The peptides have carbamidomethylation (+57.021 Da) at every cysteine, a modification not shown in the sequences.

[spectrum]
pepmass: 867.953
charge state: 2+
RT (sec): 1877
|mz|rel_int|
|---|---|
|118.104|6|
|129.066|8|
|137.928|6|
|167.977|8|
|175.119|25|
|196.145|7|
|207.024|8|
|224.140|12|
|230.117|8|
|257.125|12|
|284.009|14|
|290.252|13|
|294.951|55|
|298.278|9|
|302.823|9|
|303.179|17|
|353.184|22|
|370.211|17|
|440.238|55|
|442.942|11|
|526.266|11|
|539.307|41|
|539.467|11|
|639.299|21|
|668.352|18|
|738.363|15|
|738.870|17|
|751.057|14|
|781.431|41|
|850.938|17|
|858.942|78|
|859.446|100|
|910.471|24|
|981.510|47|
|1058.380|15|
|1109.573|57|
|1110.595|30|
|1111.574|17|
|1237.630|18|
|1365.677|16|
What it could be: {"QLQQQQAELEVHQR": "near certain, 99%"}
Modifications: none
Monoisotopic mass: 1733.8809 Da
Matched intensity: 68%
Order not shown by the fragments: Q1-Q3
Assignments:
* 175.12 = y1
* 303.18 = y2
* 440.24 = y3
* 539.31 = y4
* 668.35 = y5
* 781.43 = y6
* 910.47 = y7
* 981.51 = y8
* 1109.57 = y9
* 1237.63 = y10
* 1365.68 = y11
* 370.21 = b3
* 738.36 = y12-H2O^2+
* 738.87 = y12-NH3^2+
* 224.14 = b2-H2O
* 353.18 = b3-NH3
* 858.94 = p-H2O^2+
* 859.45 = p-NH3^2+
* 257.13 = int. QQ

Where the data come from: Sample origin: Homo sapiens. The digesting enzyme was trypsin. The technique used to fragment the peptides was HCD.